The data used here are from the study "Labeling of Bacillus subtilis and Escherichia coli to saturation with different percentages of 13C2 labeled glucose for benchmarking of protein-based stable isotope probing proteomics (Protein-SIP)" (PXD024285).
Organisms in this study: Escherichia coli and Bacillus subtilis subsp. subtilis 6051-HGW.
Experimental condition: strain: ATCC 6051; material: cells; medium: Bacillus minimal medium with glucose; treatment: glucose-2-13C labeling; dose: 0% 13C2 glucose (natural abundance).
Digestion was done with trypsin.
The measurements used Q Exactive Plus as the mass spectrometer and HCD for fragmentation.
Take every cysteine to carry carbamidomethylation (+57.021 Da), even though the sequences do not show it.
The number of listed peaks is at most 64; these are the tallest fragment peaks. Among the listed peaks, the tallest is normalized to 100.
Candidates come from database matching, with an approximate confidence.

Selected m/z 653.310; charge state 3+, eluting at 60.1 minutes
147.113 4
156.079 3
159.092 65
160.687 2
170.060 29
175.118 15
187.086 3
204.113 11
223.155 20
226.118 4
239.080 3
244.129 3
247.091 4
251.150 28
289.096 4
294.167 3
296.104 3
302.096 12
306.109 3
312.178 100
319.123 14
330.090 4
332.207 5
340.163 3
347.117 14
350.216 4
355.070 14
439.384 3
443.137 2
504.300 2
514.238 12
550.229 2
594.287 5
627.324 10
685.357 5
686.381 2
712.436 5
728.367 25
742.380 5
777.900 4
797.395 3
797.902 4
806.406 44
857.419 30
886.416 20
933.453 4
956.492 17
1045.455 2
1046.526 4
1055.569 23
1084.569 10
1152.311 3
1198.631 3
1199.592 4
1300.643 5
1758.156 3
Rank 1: WCGANGIDKVETLSDHR
Confidence: 99%
Lower-ranked matches: n/a
Mods: only the fixed ones
Calculated monoisotopic mass: 1956.9112 Da
Explained intensity: 65%
Backbone bonds with an ion: 14 of 16
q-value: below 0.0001
Protein: Thiol peroxidase (tpx, P80864)
Protein positions: 93-109
Species: Bacillus subtilis
Observed mass: 1956.908 Da
Assignments:
* 159.092 = imm. W
* 175.118 = y1
* 244.129 = internal DK
* 289.096 = internal CGA
* 294.167 = y2-H2O
* 312.178 = y2
* 319.123 = a2
* 347.117 = b2
* 514.238 = y4
* 627.324 = y5
* 685.357 = y12²⁺
* 728.367 = y6
* 742.380 = y13²⁺
* 777.900 = y14²⁺
* 797.395 = y15-H2O²⁺
* 797.902 = y15-NH3²⁺
* 806.406 = y15²⁺
* 857.419 = y7
* 886.416 = y16²⁺
* 956.492 = y8
* 1084.569 = y9
* 1199.592 = y10
Likely co-fragmented peptide: HLVDEPQNLIK, 2+, precursor 653.36. Ions: y1 147.113, b2 251.150, b3 350.216, b5 594.287, y6 712.436, b9 1046.526, y9 1055.569